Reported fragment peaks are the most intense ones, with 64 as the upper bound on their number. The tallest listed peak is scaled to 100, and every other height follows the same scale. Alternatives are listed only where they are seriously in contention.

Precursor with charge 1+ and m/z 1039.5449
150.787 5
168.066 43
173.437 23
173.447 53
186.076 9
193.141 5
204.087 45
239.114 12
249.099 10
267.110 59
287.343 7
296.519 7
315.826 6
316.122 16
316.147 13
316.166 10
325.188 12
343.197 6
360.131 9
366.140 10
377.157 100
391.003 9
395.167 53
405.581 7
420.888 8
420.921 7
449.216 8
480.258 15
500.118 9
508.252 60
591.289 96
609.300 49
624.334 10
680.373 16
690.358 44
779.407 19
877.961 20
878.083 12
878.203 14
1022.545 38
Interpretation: HEQLTVAEI - 99%
PTMs: none
Molecular formula: C45H74N12O16
Monoisotopic mass: 1038.5346 Da
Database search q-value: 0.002
Organism: Homo sapiens
Labelled peaks: 239.114 is a2 | 267.110 is b2 | 325.188 is internal QLT-H2O | 343.197 is internal QLT | 395.167 is b3 | 480.258 is a4 | 508.252 is b4 | 591.289 is b5-H2O | 609.300 is b5 | 690.358 is b6-H2O | 779.407 is b7

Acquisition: Sample species: Homo sapiens. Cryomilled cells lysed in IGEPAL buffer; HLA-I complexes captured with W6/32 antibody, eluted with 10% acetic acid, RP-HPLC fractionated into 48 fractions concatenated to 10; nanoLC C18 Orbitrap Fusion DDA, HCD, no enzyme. The peptides were analyzed without enzymatic digestion. Acquisition was done on Orbitrap Fusion.